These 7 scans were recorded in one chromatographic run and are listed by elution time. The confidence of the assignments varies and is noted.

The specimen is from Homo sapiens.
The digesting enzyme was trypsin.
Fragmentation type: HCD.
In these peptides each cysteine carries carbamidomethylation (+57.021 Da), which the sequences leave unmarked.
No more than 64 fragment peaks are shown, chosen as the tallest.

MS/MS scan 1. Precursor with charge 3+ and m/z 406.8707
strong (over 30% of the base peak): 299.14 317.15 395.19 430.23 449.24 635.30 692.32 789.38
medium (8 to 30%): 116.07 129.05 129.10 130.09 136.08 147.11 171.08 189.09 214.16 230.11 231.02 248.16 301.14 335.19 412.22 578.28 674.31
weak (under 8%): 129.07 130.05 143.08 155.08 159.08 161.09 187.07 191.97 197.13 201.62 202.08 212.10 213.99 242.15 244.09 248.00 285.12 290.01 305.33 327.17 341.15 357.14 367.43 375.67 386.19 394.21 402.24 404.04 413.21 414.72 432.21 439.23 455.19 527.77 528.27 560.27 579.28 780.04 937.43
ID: STQLPGGENSTK, confident, 99%
Cleavages seen: 10 of 11
What each peak is:
y2-NH3^2+ 116.07
y1-H2O 129.10
y1-NH3 130.09
y1 147.11
int. PG 155.08
int. GE-CO 159.08
a2 161.09
b2-H2O 171.08
int. GE 187.07
b2 189.09
int. NS 202.08
int. PGG 212.10
int. QL-CO 214.16
int. TQ 230.11
int. QL 242.15
int. EN 244.09
y2 248.16
b3-H2O 299.14
b3 317.15
y3 335.19
int. PGGE 341.15
y8-H2O^2+ 386.19
y8^2+ 395.19
a4 402.24
b4-H2O 412.22
b4 430.23
y4-NH3 432.21
y4 449.24
int. PGGEN 455.19
y5-H2O 560.27
y5 578.28
y6 635.30
y7-H2O 674.31
y7 692.32
y8 789.38

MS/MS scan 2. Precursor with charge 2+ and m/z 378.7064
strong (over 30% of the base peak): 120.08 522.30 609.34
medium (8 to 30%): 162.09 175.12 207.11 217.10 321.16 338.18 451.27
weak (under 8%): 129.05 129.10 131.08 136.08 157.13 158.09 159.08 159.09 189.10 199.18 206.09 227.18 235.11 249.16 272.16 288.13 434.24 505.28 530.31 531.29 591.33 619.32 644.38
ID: FSAIYR, confident, 99%
Cleavages seen: 5 of 5
What each peak is:
imm F 120.08
int. SA-CO 131.08
imm Y 136.08
y1-NH3 158.09
int. SA 159.08
y1 175.12
a2 207.11
b2-H2O 217.10
b2 235.11
int. SAI 272.16
b3-H2O 288.13
y2-NH3 321.16
y2 338.18
y3-NH3 434.24
y3 451.27
y4-NH3 505.28
y4 522.30
y5-H2O 591.33
y5 609.34

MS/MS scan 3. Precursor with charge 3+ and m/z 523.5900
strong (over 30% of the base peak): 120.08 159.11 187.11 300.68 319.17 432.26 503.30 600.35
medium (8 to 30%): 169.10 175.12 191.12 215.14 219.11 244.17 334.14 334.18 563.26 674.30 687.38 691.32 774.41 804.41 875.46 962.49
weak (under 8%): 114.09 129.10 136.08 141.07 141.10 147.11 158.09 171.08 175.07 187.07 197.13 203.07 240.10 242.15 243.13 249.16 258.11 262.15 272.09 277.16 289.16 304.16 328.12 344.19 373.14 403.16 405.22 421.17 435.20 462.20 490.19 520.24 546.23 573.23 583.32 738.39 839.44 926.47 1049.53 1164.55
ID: SVFAN[Deamidated]SSTSSPALGSR, confident, 99%
Cleavages seen: 14 of 15
What each peak is:
imm F 120.08
y1-NH3 158.09
a2 159.11
b2-H2O 169.10
int. SS 175.07
y1 175.12
int. AN[Deamidated] 187.07
b2 187.11
int. FA-CO 191.12
int. N[Deamidated]S 203.07
int. FA 219.11
int. ALG 242.15
y2 262.15
y6^2+ 300.68
y3 319.17
int. FAN[Deamidated] 334.14
b3 334.18
y7^2+ 344.19
b4 405.22
int. FAN[Deamidated]S 421.17
y4 432.26
y5 503.30
b5 520.24
y6-NH3 583.32
y6 600.35
y7 687.38
y8 774.41
y9 875.46
y10 962.49
y11 1049.53
y12 1164.55

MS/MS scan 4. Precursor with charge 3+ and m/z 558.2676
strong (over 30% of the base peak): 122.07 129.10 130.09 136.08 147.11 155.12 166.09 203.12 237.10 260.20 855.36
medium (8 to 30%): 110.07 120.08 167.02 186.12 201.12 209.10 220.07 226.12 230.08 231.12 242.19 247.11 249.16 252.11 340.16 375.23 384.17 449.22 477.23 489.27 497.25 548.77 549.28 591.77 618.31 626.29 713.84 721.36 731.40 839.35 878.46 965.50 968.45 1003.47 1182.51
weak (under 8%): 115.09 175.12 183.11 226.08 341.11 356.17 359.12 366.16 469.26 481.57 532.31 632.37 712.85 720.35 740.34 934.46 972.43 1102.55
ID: VMPQNHSFLENDLK isolated at M+1, leaning, 75%; else VMPQN[Deamidated]HSFLENDLK, doubtful, 10%; else VMPQ[Deamidated]NHSFLENDLK, doubtful, 5%
What each peak is (top candidate):
imm H 110.07
imm F 120.08
y1-H2O 129.10
y1-NH3 130.09
y1 147.11
a2 203.12
b2 231.12
y2-H2O 242.19
y2 260.20
int. PQN 340.16
int. END-H2O 341.11
int. END 359.12
y3 375.23
int. PQNH 477.23
y4 489.27
y5 618.31
y12-NH3^2+ 712.85
y12^2+ 721.36
y6 731.40
y7 878.46
y8 965.50
y9 1102.55

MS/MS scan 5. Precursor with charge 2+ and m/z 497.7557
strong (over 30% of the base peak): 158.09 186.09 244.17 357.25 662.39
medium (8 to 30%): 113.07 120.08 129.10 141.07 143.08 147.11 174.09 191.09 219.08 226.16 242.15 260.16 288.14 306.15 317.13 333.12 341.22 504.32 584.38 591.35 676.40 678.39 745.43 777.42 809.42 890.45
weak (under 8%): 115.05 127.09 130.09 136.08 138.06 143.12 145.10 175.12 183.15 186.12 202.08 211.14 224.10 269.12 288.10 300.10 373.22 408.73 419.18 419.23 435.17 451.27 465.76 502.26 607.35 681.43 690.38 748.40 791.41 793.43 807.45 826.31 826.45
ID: NAM[Oxidation]ASFLPK, confident, 99%
Cleavages seen: 7 of 8
What each peak is:
imm F 120.08
y1-H2O 129.10
y1-NH3 130.09
y1 147.11
a2 158.09
int. LP-CO 183.15
b2 186.09
int. AM[Oxidation]-CO 191.09
int. LP 211.14
int. AM[Oxidation] 219.08
y2-H2O 226.16
y2 244.17
b3-CH4SO 269.12
int. ASF-H2O 288.14
int. ASF 306.15
b3 333.12
y3 357.25
int. ASFL 419.23
precursor-CH4SO^2+ 465.76
y4 504.32
y5 591.35
y6 662.39
y7-CH4SO 745.43
y7-H2O 791.41
y7 809.42

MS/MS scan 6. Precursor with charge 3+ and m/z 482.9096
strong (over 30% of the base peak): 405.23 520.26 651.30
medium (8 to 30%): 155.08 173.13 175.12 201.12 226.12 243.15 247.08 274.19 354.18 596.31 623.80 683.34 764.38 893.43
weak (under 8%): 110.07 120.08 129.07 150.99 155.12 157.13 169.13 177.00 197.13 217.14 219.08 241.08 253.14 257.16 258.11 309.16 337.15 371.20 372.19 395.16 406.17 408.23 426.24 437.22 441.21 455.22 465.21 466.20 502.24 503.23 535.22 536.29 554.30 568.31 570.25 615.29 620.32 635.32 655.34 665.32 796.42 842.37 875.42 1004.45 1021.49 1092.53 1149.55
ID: LSPGAQQ[Deamidated]LMDMVR, confident, 99%
Cleavages seen: 11 of 12
What each peak is:
int. GA 129.07
int. PG 155.08
a2 173.13
y1 175.12
b2 201.12
int. MD-CO 219.08
int. PGA 226.12
int. MD 247.08
y2-NH3 257.16
int. QQ[Deamidated] 258.11
y2 274.19
int. PGAQ 354.18
int. QQ[Deamidated]L 371.20
y3 405.23
b5-H2O 408.23
b5 426.24
y4-NH3 503.23
y4 520.26
b6-H2O 536.29
b6 554.30
int. PGAQQ[Deamidated]L 596.31
y11-NH3^2+ 615.29
y11^2+ 623.80
y5 651.30
a7 655.34
b7-H2O 665.32
b7 683.34
y6 764.38
b8 796.42
y7 893.43
y8 1021.49
y9 1092.53
y10 1149.55

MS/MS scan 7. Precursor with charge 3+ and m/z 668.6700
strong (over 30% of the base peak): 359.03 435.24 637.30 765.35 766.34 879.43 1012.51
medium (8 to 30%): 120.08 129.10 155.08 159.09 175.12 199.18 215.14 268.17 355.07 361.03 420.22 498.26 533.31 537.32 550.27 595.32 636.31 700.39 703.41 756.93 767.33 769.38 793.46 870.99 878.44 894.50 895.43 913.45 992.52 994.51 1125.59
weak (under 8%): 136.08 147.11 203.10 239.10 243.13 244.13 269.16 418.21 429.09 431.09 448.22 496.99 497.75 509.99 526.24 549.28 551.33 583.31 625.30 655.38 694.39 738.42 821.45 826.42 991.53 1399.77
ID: KDPELWGSVLLESN[Deamidated]PYR, fairly confident, 90%
Cleavages seen: 12 of 16
What each peak is:
imm Y 136.08
imm W 159.09
y1 175.12
int. EL-CO 215.14
int. EL 243.13
b2 244.13
y3-NH3 418.21
y3 435.24
b8-H2O^2+ 448.22
b9-H2O^2+ 497.75
y4 550.27
b5 583.31
y5 637.30
y6 766.34
b6 769.38
b7 826.42
y7 879.43
b8-H2O 895.43
b8 913.45
y8 992.52
b9-H2O 994.51
b9 1012.51
b10 1125.59